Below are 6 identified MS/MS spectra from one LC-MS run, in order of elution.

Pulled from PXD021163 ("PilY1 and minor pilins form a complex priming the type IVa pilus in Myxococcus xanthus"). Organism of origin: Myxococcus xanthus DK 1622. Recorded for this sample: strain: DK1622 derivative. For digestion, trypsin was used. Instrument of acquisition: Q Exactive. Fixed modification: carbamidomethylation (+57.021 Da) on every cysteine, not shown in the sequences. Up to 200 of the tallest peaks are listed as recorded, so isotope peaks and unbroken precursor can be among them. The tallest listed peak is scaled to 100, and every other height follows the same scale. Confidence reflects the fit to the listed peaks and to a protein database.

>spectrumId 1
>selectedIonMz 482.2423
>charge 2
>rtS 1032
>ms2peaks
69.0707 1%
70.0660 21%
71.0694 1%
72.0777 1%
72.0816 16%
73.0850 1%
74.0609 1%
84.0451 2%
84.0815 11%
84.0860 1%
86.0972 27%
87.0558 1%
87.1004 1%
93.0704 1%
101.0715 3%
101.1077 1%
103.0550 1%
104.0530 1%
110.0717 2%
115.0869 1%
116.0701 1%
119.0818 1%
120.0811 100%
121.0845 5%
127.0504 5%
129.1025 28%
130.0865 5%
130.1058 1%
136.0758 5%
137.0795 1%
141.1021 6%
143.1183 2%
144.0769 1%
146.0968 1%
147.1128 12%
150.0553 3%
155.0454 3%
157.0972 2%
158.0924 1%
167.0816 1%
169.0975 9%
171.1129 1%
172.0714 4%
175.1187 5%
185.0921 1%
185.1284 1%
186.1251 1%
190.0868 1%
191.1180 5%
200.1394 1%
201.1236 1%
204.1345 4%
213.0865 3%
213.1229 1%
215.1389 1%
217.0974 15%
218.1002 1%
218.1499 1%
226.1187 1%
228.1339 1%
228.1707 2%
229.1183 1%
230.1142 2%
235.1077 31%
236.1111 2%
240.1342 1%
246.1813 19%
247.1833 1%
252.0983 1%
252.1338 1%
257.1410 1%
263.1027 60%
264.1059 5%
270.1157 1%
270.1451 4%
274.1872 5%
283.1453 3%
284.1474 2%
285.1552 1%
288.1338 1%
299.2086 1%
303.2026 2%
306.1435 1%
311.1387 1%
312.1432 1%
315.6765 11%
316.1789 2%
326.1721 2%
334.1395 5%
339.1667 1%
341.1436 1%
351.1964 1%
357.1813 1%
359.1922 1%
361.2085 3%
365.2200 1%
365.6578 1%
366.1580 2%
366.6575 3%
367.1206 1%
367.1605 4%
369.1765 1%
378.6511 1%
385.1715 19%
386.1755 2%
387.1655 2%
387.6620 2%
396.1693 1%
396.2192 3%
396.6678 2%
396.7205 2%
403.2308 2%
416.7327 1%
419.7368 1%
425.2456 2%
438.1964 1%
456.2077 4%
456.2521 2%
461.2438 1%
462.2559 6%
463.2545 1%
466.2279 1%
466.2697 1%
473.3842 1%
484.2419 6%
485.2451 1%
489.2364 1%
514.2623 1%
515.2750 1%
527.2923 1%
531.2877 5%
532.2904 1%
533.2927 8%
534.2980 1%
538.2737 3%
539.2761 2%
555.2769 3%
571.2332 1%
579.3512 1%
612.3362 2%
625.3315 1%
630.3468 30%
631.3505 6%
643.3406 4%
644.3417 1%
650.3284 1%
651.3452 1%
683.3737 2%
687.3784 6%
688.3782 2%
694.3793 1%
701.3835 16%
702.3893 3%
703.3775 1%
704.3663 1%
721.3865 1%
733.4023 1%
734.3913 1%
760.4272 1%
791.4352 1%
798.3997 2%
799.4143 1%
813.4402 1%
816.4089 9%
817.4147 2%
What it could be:
* FDAPATDVK, firm, 99%
Share of listed intensity explained: 70% | Protein's organism: Myxococcus xanthus | Observed mass: 962.470 Da | Residues whose order the peaks leave open: none
What each peak is:
immonium F 120.0811
b2 263.1027
a2 235.1077
y6 630.3468
y1-H2O 129.1025
immonium P 70.0660
y2 246.1813
internal-PATD 385.1715
y7 701.3835
immonium V 72.0816
y1 147.1128
y6²⁺ 315.6765
immonium K-NH3 84.0815
internal-AP 169.0975
y8 816.4089
y5 533.2927
y6 isotope 631.3505
y4 462.2559
internal-AP-CO 141.1021
internal-PATDV 484.2419
y1-NH3 130.0865
immonium F isotope 121.0845
b3 334.1395
b2 isotope 264.1059
internal-PAT 270.1451
y3 361.2085
y7 isotope 702.3893
a2 isotope 236.1111
internal-PATD isotope 386.1755
y8 isotope 817.4147
y8-H2O 798.3997
y6²⁺ isotope 316.1789
y6-H2O 612.3362
y2-H2O 228.1707
y7-H2O 683.3737
y1-H2O isotope 130.1058
immonium T 74.0609
internal-APA 240.1342
y7²⁺ 351.1964
y5 isotope 534.2980
internal-PAT-H2O 252.1338
a3 306.1435
y2 isotope 247.1833
immonium K 101.1077
internal-PATDV isotope 485.2451
immonium P isotope 71.0694
immonium V isotope 73.0850

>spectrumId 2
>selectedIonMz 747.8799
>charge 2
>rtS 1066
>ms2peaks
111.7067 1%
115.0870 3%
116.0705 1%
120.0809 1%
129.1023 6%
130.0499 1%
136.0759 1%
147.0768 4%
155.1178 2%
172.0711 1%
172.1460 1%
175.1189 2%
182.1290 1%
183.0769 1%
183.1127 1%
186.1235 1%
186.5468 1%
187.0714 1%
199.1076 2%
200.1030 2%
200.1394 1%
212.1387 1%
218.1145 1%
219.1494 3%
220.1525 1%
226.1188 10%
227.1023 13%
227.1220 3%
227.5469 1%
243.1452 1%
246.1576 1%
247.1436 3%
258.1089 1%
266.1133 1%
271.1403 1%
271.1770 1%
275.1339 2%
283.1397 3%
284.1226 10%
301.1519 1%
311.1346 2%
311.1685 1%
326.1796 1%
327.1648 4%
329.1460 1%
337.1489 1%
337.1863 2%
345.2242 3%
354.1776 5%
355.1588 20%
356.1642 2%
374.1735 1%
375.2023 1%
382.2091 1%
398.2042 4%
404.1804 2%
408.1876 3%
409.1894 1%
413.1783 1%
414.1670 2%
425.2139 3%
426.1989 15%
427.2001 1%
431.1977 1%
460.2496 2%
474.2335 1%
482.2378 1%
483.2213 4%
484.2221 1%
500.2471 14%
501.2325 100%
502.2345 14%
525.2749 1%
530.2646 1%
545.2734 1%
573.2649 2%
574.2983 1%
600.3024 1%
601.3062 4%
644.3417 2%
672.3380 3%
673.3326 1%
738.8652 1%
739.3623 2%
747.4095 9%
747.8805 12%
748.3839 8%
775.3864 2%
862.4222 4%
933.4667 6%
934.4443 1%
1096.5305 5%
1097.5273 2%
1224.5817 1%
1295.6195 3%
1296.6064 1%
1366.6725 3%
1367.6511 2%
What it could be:
* KAAQYASSIDDVAR, good, 90%
Share of listed intensity explained: 16% | Protein's organism: Myxococcus xanthus | Observed mass: 1493.745 Da | Residues whose order the peaks leave open: S8-D10
What each peak is:
p²⁺ 747.8805
p²⁺ isotope 748.3839
y9 933.4667
y10 1096.5305
y8 862.4222
y12 1295.6195
y13 1366.6725
y3 345.2242
y4 460.2496
y10 isotope 1097.5273
p-NH3²⁺ 739.3623
y7 775.3864
y1 175.1189
b4-NH3 382.2091
b5-NH3 545.2734
immonium Y 136.0759
b2-H2O 182.1290
y11 1224.5817
b3 271.1770
p-H2O²⁺ 738.8652
b2 200.1394
b2-NH3 183.1127
y2 246.1576
a2 172.1460

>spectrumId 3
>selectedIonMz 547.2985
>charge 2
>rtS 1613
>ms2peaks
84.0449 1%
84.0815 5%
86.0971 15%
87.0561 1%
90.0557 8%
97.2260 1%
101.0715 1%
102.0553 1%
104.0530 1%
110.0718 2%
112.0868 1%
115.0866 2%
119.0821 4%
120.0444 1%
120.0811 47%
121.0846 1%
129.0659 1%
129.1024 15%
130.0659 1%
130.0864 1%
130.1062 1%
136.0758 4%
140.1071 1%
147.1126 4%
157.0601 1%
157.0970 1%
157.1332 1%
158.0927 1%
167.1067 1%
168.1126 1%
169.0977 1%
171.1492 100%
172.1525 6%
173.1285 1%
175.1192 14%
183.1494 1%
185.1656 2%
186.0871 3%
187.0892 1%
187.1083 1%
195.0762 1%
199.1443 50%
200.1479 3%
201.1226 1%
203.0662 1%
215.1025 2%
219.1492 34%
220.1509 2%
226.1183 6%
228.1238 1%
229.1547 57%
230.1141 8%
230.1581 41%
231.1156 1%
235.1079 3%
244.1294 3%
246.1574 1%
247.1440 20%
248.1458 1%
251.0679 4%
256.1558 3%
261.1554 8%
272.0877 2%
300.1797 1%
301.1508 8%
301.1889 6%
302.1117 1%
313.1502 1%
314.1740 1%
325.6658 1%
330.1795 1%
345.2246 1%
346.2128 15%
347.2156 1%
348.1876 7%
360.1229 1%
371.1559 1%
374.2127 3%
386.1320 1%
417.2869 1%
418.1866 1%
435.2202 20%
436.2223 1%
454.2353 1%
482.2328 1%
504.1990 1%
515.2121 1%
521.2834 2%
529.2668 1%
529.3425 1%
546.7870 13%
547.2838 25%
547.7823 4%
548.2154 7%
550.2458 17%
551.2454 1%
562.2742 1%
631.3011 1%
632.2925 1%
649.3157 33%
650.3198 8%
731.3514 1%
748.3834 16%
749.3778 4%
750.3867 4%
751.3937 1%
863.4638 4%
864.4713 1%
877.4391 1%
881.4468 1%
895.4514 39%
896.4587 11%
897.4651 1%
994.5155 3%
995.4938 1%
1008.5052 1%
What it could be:
* VVFVVDSSNK, firm, 99%
Share of listed intensity explained: 61% | Protein's organism: Myxococcus xanthus | Observed mass: 1092.582 Da | Residues whose order the peaks leave open: none
What each peak is:
a2 171.1492
b2 199.1443
immonium F 120.0811
y8 895.4514
internal-VF-CO 219.1492
y6 649.3157
y4 435.2202
internal-VF 247.1440
y5 550.2458
y7 748.3834
b3 346.2128
y1-H2O 129.1024
y8 isotope 896.4587
y2 261.1554
y6 isotope 650.3198
y3 348.1876
a2 isotope 172.1525
immonium K-NH3 84.0815
y1 147.1126
b2 isotope 200.1479
y9 994.5155
y2-NH3 244.1294
internal-VF-CO isotope 220.1509
internal-VD 215.1025
y6-NH3 632.2925
y4 isotope 436.2223
b3 isotope 347.2156
internal-VF isotope 248.1458
y8-H2O 877.4391
immonium N 87.0561
y5 isotope 551.2454
y3-H2O 330.1795
y8 2nd isotope 897.4651
immonium F isotope 121.0846
y6-H2O 631.3011
y7-NH3 731.3514
internal-VD-CO 187.1083
internal-DS 203.0662
y1-NH3 130.0864
y1-H2O isotope 130.1062

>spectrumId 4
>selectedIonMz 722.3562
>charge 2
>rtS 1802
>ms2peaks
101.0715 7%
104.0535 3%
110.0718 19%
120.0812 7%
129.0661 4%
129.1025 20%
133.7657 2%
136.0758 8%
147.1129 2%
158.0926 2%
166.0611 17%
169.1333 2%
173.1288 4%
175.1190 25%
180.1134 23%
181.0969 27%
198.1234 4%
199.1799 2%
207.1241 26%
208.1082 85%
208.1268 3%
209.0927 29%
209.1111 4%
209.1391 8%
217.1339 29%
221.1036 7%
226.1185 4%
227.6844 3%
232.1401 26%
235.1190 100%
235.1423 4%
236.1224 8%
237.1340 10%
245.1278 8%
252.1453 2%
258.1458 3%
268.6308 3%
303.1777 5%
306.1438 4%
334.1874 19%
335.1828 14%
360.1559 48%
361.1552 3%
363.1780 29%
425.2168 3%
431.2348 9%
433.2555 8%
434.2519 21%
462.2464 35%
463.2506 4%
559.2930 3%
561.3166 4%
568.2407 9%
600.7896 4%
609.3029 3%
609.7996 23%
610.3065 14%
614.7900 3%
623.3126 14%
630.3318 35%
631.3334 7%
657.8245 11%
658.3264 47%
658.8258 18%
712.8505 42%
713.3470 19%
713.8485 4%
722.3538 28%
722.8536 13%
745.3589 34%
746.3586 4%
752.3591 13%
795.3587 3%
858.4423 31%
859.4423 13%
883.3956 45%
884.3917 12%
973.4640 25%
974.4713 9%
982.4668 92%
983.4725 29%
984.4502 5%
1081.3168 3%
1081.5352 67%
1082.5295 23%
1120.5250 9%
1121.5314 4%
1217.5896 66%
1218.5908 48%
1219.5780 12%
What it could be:
* GAPHVVMEYVEGR, firm, 99%
Share of listed intensity explained: 61% | Protein's organism: Myxococcus xanthus | Observed mass: 1442.698 Da | Residues whose order the peaks leave open: G1-A2, Y9-E11
What each peak is:
internal-PH 235.1190
y8 982.4668
b3-H2O 208.1082
y9 1081.5352
internal-VME 360.1559
y11²⁺ 658.3264
y7 883.3956
b5 462.2464
y8 isotope 983.4725
b4 363.1780
p²⁺ 722.3538
y2 232.1401
internal-PH-CO 207.1241
y1 175.1190
y10²⁺ 609.7996
y9 isotope 1082.5295
a5 434.2519
internal-PHV 334.1874
immonium H 110.0718
y11²⁺ isotope 658.8258
a4 335.1828
y10²⁺ isotope 610.3065
y5 623.3126
p²⁺ isotope 722.8536
y6 752.3591
y7 isotope 884.3917
internal-HV 237.1340
internal-PHVV 433.2555
immonium Y 136.0758
internal-PH isotope 236.1224
internal-HV-CO 209.1391
a2 101.0715
b6 561.3166
b2 129.0661
a3 198.1234
b3 226.1185
b3-H2O isotope 209.1111
b5 isotope 463.2506
y10-H2O²⁺ 600.7896
internal-PH-CO isotope 208.1268
immonium M 104.0535
y1-NH3 158.0926

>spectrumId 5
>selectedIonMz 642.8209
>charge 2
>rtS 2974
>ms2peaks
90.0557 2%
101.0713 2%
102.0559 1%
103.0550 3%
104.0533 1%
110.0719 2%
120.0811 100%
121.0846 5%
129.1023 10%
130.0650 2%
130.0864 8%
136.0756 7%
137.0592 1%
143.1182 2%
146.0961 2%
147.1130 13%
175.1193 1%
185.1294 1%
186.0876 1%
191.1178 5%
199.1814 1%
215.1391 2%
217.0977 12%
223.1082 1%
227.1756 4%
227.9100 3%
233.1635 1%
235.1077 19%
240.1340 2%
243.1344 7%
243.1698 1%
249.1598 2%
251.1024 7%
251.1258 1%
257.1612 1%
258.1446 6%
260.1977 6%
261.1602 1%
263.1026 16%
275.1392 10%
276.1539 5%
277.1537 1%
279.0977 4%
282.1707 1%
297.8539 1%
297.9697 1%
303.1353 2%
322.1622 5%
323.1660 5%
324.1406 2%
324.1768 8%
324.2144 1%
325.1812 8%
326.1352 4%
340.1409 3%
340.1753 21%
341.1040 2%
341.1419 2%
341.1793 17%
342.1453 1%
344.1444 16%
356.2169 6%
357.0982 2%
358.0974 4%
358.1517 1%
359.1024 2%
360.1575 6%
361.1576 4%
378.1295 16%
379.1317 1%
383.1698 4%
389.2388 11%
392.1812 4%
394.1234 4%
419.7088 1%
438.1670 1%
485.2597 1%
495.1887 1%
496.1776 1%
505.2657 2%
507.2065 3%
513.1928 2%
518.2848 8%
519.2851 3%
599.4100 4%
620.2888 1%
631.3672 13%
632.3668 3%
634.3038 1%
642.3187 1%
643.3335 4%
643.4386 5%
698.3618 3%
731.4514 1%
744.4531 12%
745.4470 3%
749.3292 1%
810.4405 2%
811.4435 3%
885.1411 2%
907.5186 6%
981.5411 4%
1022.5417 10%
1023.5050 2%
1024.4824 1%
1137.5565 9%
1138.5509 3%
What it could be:
* FDDYLLELEK, firm, 99%
Share of listed intensity explained: 59% | Protein's organism: Myxococcus xanthus | Observed mass: 1283.627 Da | Residues whose order the peaks leave open: none
What each peak is:
immonium F 120.0811
a2 235.1077
b2 263.1026
b3 378.1295
y5 631.3672
y1 147.1130
y6 744.4531
y3 389.2388
y8 1022.5417
y1-H2O 129.1023
y9 1137.5565
y1-NH3 130.0864
y4 518.2848
internal-DY-CO 251.1024
immonium Y 136.0756
internal-LE 243.1344
y7 907.5186
y2-H2O 258.1446
internal-LLE 356.2169
immonium F isotope 121.0846
y2 276.1539
internal-DYL 392.1812
internal-DDY 394.1234
internal-LL 227.1756
internal-DY 279.0977
y5 isotope 632.3668
internal-DDYL 507.2065
y9 isotope 1138.5509
internal-YLLE 519.2851
internal-LE-CO 215.1391
internal-DYLL 505.2657
internal-YL-CO 249.1598
p-NH3²⁺ 634.3038
b3 isotope 379.1317
internal-YL 277.1537
internal-LELE 485.2597
internal-LL-CO 199.1814
immonium E 102.0559

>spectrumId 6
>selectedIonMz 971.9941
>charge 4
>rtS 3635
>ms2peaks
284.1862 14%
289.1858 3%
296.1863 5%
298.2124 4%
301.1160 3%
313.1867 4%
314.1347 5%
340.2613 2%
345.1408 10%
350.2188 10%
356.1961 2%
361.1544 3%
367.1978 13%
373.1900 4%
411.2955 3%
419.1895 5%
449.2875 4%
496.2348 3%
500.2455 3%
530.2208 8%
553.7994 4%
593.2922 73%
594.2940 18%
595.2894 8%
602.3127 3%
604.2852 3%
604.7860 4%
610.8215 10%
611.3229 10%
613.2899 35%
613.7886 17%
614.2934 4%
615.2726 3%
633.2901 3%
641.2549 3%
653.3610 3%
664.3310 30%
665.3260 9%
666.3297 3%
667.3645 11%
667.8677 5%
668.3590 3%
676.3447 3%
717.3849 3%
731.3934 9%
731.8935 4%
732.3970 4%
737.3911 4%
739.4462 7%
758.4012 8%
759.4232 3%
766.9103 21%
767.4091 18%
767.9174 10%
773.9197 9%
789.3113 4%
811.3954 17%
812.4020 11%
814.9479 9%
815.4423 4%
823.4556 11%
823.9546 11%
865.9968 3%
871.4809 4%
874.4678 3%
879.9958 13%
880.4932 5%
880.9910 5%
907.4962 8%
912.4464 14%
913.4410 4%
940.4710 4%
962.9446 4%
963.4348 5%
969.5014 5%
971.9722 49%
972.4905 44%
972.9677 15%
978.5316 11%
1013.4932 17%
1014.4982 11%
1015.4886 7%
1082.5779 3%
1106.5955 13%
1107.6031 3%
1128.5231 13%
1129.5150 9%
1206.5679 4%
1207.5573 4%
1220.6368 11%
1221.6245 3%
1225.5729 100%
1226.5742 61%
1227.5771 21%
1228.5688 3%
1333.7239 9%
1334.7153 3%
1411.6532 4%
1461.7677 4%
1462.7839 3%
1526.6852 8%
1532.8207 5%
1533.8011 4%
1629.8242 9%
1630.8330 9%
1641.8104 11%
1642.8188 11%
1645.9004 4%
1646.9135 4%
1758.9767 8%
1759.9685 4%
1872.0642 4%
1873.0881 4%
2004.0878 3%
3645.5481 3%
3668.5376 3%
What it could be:
* VLHVGSGSLGAQNIQALLLMQTQDGQPDTTFAPEGYK, firm, 99%
Share of listed intensity explained: 69% | Protein's organism: Myxococcus xanthus | Observed mass: 3883.947 Da | Residues whose order the peaks leave open: V1-H3, G5-S8, L9-G10, M20-Q26, G35-K37
What each peak is:
y11 1225.5729
y5 593.2922
y11 isotope 1226.5742
y11²⁺ 613.2899
y6 664.3310
b16²⁺ 766.9103
y11 2nd isotope 1227.5771
y5 isotope 594.2940
b16²⁺ isotope 767.4091
y9 1013.4932
y7 811.3954
y11²⁺ isotope 613.7886
y8 912.4464
b18²⁺ 879.9958
y10 1128.5231
y3 367.1978
b12 1106.5955
b17²⁺ 823.4556
b13 1220.6368
b17²⁺ isotope 823.9546
y7 isotope 812.4020
b11 978.5316
y9 isotope 1014.4982
b14²⁺ 667.3645
b13²⁺ isotope 611.3229
b13²⁺ 610.8215
internal-TQD 345.1408
b3 350.2188
b16²⁺ 2nd isotope 767.9174
b14 1333.7239
b15²⁺ 731.3934
b17-NH3²⁺ 814.9479
b10 907.4962
b18 1758.9767
b16-NH3²⁺ 758.4012
b18²⁺ isotope 880.4932
b16 1532.8207
internal-PDT 314.1347
b18²⁺ 2nd isotope 880.9910
b14²⁺ isotope 667.8677
y11-H2O 1207.5573
b17 isotope 1646.9135
b17 1645.9004
y11²⁺ 2nd isotope 614.2934
b8 737.3911
internal-IQA 313.1867
b17-NH3²⁺ isotope 815.4423
b19 1872.0642
b15 1461.7677
b12²⁺ 553.7994
b15²⁺ isotope 731.8935
internal-ALL 298.2124
b18-NH3²⁺ 871.4809
b18 isotope 1759.9685
b4 449.2875
b15²⁺ 2nd isotope 732.3970
internal-LMQ 373.1900
internal-QDG 301.1160
b13-NH3²⁺ 602.3127
y4 496.2348
b12 isotope 1107.6031
internal-ALLL 411.2955
internal-PDTTFA 633.2901
internal-MQT 361.1544
y11-H2O²⁺ 604.2852
internal-LLL 340.2613